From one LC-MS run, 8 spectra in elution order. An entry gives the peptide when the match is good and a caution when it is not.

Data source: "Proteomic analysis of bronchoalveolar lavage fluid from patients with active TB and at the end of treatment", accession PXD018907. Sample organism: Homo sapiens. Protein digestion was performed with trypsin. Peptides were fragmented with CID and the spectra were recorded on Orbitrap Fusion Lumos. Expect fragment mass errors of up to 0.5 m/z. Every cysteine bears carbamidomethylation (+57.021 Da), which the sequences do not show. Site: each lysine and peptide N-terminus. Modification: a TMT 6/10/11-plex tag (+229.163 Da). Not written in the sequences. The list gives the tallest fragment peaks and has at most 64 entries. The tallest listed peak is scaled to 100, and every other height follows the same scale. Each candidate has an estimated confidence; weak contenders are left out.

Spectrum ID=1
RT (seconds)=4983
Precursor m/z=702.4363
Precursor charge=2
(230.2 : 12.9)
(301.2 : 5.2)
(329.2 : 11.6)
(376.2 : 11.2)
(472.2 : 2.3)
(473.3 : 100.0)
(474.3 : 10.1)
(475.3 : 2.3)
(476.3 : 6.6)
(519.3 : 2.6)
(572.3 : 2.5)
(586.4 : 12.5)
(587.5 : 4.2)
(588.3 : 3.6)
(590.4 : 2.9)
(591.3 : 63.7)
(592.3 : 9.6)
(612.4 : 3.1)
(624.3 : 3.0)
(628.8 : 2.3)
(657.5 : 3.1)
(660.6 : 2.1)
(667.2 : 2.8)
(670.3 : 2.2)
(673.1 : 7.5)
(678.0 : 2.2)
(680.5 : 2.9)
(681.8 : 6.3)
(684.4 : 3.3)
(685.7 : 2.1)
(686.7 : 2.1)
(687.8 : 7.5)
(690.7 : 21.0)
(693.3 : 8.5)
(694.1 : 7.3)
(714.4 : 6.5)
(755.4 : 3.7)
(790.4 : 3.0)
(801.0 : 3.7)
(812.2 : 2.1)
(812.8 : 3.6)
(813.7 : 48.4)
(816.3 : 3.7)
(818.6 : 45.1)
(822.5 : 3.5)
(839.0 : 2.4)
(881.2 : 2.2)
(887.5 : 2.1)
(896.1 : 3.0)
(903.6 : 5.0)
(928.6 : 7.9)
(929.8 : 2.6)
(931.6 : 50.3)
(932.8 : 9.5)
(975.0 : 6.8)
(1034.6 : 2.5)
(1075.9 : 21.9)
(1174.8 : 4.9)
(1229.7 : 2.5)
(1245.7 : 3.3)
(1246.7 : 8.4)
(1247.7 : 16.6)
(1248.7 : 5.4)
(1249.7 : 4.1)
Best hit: VFDVQIPK - 0.99
Calculated mass: 1402.8590 Da
Species: Homo sapiens
Specificity: one end was not made by the enzyme
Fragment assignments: 301.2 [a1], 329.2 [b1], 376.2 [y1], 473.3 [y2], 474.3 [y2 13C], 476.3 [b2], 586.4 [y3], 587.5 [y3 13C], 591.3 [b3], 592.3 [b3 13C], 693.3 [precursor-H2O++], 714.4 [y4], 813.7 [y5], 818.6 [b5], 903.6 [a6], 928.6 [y6], 931.6 [b6], 932.8 [b6 13C]

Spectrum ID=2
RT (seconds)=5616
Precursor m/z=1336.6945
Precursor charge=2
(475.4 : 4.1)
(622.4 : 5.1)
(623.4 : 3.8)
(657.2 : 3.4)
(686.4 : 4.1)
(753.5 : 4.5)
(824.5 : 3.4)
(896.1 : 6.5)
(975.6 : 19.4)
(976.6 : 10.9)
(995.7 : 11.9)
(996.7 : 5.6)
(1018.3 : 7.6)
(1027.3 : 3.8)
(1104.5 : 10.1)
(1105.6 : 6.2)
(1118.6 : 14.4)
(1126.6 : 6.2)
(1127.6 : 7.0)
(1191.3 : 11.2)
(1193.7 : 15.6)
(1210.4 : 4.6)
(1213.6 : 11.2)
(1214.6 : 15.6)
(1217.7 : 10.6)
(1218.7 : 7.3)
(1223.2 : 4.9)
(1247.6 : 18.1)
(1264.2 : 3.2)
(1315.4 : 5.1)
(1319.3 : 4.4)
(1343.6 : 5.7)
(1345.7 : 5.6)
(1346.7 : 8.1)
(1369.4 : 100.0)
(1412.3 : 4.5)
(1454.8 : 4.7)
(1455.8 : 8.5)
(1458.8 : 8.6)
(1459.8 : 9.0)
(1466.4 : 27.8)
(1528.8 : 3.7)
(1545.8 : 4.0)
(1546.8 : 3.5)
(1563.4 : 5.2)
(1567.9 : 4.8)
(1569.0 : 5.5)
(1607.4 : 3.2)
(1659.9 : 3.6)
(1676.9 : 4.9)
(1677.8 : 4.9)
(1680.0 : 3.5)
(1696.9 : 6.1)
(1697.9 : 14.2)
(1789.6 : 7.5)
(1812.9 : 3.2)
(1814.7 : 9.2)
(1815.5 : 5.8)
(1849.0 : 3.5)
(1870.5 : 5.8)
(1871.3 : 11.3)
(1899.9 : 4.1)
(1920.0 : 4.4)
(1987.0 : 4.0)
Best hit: TLNQSSDELQLSMGN(+0.98)AMFVK - 0.45; else TLNQSSDELQLSMGNAMFVK with an M+1 precursor - 0.20; else TLNQSSDELQ(+0.98)LSMGNAMFVK - 0.20
Species: Homo sapiens
Fragment assignments (first sequence): 475.4 [y2], 622.4 [y3], 686.4 [b4], 753.5 [y4], 824.5 [y5], 975.6 [b7], 976.6 [b7 13C], 1104.5 [b8], 1105.6 [b8 13C], 1127.6 [y8], 1214.6 [y9], 1217.7 [b9], 1218.7 [b9 13C], 1345.7 [b10], 1455.8 [y11], 1458.8 [b11], 1459.8 [b11 13C], 1528.8 [b12-NH3], 1545.8 [b12], 1546.8 [b12 13C], 1569.0 [y12], 1659.9 [b13-NH3], 1676.9 [b13], 1677.8 [b13 13C], 1680.0 [y13-H2O], 1697.9 [y13], 1812.9 [y14], 1849.0 [b15], 1899.9 [y15], 1920.0 [b16], 1987.0 [y16]

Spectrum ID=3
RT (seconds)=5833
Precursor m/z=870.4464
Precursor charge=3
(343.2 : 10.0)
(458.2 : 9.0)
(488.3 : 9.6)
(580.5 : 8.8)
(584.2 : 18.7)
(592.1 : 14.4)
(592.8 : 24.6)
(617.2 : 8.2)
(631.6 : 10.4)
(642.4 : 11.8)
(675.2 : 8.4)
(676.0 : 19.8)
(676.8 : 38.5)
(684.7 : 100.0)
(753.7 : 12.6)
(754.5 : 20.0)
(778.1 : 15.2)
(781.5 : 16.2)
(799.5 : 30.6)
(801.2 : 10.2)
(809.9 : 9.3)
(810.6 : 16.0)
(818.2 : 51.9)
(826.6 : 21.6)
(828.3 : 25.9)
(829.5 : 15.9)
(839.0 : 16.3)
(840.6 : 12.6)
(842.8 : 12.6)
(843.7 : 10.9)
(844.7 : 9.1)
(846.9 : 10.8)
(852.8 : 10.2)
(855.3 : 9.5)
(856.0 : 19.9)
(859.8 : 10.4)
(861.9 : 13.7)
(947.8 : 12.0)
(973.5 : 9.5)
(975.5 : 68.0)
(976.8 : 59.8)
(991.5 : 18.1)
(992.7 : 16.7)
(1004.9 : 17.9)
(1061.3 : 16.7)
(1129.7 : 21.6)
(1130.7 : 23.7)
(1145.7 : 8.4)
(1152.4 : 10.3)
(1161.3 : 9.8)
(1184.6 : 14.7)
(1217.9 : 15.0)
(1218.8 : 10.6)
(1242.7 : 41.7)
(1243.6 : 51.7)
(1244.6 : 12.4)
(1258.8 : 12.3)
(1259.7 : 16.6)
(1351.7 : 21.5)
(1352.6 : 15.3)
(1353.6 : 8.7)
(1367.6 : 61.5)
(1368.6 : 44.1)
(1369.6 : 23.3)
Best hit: none found

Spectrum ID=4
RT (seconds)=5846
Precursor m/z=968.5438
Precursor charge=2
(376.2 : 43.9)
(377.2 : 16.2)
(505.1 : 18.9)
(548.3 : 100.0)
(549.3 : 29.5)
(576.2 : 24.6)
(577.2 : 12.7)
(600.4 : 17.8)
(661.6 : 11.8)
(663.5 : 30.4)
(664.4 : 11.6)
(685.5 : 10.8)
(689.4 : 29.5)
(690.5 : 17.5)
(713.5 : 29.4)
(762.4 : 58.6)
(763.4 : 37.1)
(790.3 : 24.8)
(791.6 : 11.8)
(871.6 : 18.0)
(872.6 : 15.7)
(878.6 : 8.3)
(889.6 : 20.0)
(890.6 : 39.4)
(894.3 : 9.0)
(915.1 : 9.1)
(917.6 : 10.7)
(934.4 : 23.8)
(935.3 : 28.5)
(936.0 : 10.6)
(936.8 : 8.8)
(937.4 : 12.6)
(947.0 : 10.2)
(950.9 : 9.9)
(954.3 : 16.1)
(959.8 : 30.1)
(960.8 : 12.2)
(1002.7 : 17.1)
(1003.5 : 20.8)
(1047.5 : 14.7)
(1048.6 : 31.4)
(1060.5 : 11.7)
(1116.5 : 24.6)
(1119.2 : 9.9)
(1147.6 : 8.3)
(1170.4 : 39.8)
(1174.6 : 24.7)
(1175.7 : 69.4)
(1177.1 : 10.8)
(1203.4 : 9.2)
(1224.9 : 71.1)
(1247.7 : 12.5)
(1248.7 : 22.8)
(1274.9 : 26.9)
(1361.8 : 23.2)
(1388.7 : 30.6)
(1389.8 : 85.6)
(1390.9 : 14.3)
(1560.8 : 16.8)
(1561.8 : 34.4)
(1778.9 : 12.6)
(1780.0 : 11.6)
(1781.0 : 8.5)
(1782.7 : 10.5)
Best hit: FGAALTVLGDVN(+0.98)GDK - 0.99
Calculated mass: 1935.0719 Da
Fragment assignments: 376.2 [y1], 377.2 [b1], 505.1 [b3], 548.3 [y3], 549.3 [y3 13C], 576.2 [b4], 663.5 [y4], 664.4 [y4 13C], 689.4 [b5], 762.4 [y5], 763.4 [y5 13C], 790.3 [b6], 889.6 [b7], 934.4 [y7], 959.8 [precursor-H2O++], 1002.7 [b8], 1047.5 [y8], 1174.6 [b10], 1247.7 [y10], 1388.7 [b12], 1560.8 [b14]

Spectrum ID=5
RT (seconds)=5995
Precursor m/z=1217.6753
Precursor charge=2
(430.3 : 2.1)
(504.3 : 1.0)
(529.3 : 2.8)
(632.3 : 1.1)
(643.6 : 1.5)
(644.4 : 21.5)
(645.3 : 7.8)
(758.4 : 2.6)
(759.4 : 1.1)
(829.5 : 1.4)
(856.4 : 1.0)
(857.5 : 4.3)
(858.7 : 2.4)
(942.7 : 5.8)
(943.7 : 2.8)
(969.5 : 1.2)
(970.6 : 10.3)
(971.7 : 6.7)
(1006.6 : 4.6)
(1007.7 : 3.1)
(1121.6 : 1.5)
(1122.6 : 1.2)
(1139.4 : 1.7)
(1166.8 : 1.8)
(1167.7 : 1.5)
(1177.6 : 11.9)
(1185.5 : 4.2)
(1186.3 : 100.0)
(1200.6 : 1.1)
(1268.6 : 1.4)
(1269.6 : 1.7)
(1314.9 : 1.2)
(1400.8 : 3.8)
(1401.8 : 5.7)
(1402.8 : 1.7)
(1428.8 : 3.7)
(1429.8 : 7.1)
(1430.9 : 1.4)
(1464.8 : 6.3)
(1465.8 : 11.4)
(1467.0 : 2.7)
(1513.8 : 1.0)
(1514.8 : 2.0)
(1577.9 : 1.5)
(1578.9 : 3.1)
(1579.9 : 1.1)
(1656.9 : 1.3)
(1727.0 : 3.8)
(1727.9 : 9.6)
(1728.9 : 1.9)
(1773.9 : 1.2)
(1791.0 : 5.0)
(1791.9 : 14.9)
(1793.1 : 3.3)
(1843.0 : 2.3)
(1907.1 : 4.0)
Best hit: ISVN(+0.98)NVLPVFDNLM(+15.99)QQK - 0.95
Calculated mass: 2433.3343 Da
Species: Homo sapiens
Fragment assignments: 430.3 [b2], 504.3 [y2], 529.3 [b3], 644.4 [b4], 645.3 [b4 13C], 758.4 [b5], 759.4 [b5 13C], 857.5 [b6], 858.7 [b6 13C], 942.7 [a7], 970.6 [b7], 971.7 [b7 13C], 1006.6 [y6], 1007.7 [y6 13C], 1121.6 [y7], 1122.6 [y7 13C], 1400.8 [a11], 1428.8 [b11], 1464.8 [y10], 1791.0 [y13]

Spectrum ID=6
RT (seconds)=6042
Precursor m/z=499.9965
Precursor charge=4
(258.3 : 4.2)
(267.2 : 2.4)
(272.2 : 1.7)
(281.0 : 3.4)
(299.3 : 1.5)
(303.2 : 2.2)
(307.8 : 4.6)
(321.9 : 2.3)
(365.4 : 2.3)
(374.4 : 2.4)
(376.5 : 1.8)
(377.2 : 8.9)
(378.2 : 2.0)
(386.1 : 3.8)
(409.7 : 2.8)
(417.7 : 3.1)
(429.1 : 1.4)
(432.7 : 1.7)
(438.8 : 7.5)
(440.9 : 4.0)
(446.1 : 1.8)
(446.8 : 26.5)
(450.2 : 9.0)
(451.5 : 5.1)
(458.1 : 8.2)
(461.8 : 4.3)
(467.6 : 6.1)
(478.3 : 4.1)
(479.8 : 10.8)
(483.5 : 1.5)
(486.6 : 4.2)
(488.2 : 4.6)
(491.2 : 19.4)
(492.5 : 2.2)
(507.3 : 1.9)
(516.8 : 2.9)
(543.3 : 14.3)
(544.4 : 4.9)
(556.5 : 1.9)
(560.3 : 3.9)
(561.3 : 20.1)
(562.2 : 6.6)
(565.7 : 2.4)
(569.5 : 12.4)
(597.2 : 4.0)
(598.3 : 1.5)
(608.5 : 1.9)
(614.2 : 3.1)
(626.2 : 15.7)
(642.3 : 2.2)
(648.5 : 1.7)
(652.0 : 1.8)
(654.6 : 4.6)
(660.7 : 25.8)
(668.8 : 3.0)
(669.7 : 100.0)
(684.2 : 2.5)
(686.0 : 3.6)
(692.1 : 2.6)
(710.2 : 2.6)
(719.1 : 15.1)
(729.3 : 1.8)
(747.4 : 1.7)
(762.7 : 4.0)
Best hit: FPSVSLQEASSFFQR with a calcium ion in place of two protons (+37.947 Da); the site is not settled - 0.90
Species: Homo sapiens
Fragment assignments: 303.2 [y2], 377.2 [b1], 378.2 [b1 13C], 450.2 [y3], 543.3 [b3-H2O], 544.4 [b3-H2O 13C], 561.3 [b3], 562.2 [b3 13C], 569.5 [y9++ or b8-H2O++], 597.2 [y4], 598.3 [y4 13C], 626.2 [y10++], 669.7 [y11++], 684.2 [y5], 719.1 [y12++]

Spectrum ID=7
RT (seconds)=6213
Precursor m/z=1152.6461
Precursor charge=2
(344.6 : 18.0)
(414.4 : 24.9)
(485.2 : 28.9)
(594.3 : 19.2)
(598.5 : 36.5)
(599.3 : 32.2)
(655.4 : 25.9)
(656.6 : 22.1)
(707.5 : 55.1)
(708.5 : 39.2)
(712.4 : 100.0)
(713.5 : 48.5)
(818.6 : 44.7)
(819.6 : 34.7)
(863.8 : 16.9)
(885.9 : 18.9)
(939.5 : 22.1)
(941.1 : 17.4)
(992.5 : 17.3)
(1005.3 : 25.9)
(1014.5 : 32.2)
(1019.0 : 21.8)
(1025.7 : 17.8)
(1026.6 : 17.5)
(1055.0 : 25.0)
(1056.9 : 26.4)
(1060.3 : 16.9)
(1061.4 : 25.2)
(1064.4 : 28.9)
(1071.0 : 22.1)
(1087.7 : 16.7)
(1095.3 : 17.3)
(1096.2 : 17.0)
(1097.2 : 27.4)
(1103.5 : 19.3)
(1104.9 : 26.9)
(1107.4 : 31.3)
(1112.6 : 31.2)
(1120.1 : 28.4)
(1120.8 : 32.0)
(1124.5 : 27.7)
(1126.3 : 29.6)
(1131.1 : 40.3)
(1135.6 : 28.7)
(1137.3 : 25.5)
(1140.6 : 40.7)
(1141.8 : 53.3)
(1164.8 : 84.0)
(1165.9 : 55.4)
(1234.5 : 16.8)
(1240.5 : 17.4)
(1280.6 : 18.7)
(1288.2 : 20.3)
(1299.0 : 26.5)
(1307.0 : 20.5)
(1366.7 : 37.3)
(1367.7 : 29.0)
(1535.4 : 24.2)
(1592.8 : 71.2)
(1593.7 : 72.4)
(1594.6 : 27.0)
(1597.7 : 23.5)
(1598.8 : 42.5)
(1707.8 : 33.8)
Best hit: LAALNPESN(+0.98)TAGLDIFAK - 0.95
Calculated mass: 2303.2779 Da
Species: Homo sapiens
Fragment assignments: 414.4 [b2], 594.3 [y3], 598.5 [b4], 707.5 [y4], 712.4 [b5], 713.5 [b5 13C], 992.5 [y7], 1025.7 [b8], 1140.6 [b9], 1164.8 [y9], 1165.9 [y9 13C], 1366.7 [y11], 1367.7 [y11 13C], 1592.8 [y13], 1593.7 [y13 13C], 1597.7 [b14]

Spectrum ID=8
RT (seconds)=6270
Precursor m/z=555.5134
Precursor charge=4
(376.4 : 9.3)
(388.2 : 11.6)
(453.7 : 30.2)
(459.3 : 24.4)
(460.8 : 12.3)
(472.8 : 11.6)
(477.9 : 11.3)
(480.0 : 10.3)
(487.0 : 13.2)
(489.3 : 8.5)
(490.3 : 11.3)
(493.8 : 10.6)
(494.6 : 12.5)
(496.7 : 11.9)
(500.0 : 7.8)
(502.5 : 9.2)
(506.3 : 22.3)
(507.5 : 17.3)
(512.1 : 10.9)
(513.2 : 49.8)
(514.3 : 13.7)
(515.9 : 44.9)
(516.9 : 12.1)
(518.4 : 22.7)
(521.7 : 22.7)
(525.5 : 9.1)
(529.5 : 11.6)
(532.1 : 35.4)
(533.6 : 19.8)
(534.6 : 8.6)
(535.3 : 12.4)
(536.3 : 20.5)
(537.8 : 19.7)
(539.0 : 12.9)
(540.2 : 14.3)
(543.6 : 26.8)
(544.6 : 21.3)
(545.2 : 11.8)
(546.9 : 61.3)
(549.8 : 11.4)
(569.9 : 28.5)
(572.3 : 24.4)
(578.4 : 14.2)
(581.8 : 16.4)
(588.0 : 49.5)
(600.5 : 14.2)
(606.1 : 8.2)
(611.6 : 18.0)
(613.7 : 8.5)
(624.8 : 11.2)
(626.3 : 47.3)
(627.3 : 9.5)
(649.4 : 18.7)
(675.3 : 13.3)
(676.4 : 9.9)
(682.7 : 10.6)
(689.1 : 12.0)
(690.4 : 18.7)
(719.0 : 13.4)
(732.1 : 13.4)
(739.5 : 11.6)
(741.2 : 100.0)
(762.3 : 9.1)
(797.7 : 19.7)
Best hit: no peptide assigned